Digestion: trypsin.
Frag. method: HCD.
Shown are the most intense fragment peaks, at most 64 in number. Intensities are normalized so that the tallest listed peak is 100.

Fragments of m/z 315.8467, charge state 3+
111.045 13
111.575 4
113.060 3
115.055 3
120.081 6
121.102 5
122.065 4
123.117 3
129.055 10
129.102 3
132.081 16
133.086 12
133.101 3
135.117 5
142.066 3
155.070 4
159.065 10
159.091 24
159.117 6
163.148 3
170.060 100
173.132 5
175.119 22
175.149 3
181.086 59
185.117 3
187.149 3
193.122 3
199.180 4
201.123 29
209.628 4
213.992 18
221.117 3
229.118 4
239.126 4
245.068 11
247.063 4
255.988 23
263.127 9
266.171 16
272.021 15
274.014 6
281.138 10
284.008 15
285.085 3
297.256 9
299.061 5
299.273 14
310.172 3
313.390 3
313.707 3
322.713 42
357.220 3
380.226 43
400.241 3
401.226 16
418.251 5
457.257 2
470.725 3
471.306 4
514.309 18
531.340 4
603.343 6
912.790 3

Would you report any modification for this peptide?
None to report.

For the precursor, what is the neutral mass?
The value is 944.518 Da, the product of (m/z − 1.00728) and 3.

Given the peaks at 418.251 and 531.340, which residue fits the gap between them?
gap=113.089; residue=leucine or isoleucine (L/I); residue mass=113.084

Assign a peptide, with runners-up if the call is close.
WDILSRR
Confidence in the match: 0.99

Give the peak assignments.
imm W 159.091; y1 175.119; y3++ 209.628; y4++ 266.171; p-NH3+++ 310.172; y5-H2O++ 313.707; y5++ 322.713; y6++ 380.226; y3-H2O 400.241; y3-NH3 401.226; y3 418.251; y4-NH3 514.309; y4 531.340

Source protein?
U5 small nuclear ribonucleoprotein 200 kDa helicase (SNRNP200, O75643), residues 1432 to 1438.

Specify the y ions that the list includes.
y1, y3, y4, y5 and y6.